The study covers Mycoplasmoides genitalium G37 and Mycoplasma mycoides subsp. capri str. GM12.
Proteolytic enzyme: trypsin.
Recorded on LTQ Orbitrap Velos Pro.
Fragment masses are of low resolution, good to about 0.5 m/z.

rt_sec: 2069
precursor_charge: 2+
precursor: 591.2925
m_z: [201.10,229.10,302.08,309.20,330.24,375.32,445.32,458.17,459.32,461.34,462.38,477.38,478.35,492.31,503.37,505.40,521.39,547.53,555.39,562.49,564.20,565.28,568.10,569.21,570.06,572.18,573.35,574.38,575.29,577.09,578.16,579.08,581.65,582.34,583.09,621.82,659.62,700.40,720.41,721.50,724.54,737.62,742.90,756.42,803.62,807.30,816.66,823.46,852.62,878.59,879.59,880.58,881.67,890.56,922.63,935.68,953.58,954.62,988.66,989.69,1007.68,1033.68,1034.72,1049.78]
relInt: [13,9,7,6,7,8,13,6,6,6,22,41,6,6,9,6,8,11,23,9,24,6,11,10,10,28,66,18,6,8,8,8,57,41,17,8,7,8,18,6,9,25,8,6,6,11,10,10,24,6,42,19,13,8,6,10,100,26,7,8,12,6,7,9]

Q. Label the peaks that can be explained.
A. 375.32 y3+ +SIR, 462.38 y4+ +S, 737.62 y6+ +FQ, 852.62 y7+ +D, 953.58 y8+ +T, 477.38 y8++, 229.10 b2+ +DI, 330.24 b3+ +T, 445.32 b4+ +D, 720.41 b6+ +FQ, 807.30 b7+ +S, 1007.68 b9+ +SI, 573.35 y5-NH3+, 989.69 b9-H2O+, 201.10 a2+, 582.34 prec-H2O++, 721.50 b6+ iso1, 954.62 y8+ iso1

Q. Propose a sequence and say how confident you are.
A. {"DITDFQSSIR": 0.99}

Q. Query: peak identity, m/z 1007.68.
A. Peak m/z 1007.68 -> b9+: the first 9 residues (DITDFQSSI), charge 1+.

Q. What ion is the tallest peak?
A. You are looking at y8+ at m/z 953.58, which corresponds to the last 8 residues (TDFQSSIR), charge 1+.

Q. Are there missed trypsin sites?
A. It has none.

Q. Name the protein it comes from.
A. DNA polymerase III PolC-type (polC, A0AAE2JTT5, Mycoplasma mycoides), residues 251 to 260.